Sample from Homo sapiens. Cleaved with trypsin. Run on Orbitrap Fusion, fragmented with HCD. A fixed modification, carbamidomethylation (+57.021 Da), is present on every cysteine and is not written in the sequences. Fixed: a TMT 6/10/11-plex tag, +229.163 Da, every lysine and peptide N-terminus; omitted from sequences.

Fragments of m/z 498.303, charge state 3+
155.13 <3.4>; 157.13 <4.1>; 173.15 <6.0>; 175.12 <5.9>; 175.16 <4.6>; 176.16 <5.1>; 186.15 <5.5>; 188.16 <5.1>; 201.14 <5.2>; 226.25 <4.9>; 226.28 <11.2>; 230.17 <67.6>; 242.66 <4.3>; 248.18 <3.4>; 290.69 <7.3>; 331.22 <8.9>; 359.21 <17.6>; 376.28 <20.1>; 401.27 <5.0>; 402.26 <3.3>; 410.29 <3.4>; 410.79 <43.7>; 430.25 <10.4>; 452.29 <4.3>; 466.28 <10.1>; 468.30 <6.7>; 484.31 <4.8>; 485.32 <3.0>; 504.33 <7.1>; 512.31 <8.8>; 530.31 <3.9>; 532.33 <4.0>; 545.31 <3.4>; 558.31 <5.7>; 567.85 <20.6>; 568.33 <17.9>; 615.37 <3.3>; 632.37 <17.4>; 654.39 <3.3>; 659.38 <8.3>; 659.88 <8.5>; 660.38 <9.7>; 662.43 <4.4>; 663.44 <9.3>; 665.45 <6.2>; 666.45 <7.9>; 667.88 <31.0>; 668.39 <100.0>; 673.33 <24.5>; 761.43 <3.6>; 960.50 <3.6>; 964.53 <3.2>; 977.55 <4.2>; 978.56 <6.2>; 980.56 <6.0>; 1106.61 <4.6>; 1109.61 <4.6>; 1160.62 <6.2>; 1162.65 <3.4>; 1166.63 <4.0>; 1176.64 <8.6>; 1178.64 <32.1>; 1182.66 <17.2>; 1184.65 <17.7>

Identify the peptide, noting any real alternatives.
EAQDSKK (very strong, 98%)

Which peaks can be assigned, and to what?
intact tag 230.17, a1 331.22, b1 359.21, y1 376.28, y3++ 410.79, b2 430.25, y4++ 468.30, a3 530.31, y5++ 532.33, b3 558.31, y6++ 567.85, b4 673.33

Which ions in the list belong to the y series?
y1, y3, y4, y5 and y6.

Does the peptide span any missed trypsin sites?
missed=1; after K6.